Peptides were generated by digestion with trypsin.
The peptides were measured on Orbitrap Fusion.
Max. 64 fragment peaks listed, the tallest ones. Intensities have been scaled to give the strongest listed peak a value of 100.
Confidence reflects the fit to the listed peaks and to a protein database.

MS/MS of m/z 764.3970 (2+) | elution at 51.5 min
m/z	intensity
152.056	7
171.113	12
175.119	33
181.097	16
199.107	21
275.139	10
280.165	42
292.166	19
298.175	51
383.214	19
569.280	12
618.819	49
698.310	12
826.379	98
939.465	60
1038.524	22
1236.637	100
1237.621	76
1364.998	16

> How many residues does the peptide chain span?
A total of 14 residues.

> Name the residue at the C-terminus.
It is arginine (R).

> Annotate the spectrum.
171.113 is int(IG) | 175.119 is y1 | 181.097 is int(PT-H2O) | 199.107 is int(PT) | 275.139 is b2-NH3 | 280.165 is int(PTV-H2O) | 292.166 is b2 | 298.175 is int(PTV) | 383.214 is y3 | 569.280 is y5 | 618.819 is y12++ | 826.379 is y8 | 939.465 is y9 | 1038.524 is y10 | 1236.637 is y12

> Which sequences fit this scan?
YKPTVIGAEADAHR
Confidence in the match: firm, 99%

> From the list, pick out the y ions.
y1, y3, y5, y8, y9, y10 and y12.

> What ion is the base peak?
m/z 1236.637 is identified as y12, representing the last 12 residues (PTVIGAEADAHR), charge 1+.

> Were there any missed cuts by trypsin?
No.

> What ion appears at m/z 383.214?
m/z 383.214 is assigned as y3, that is, the last 3 residues (AHR), charge 1+.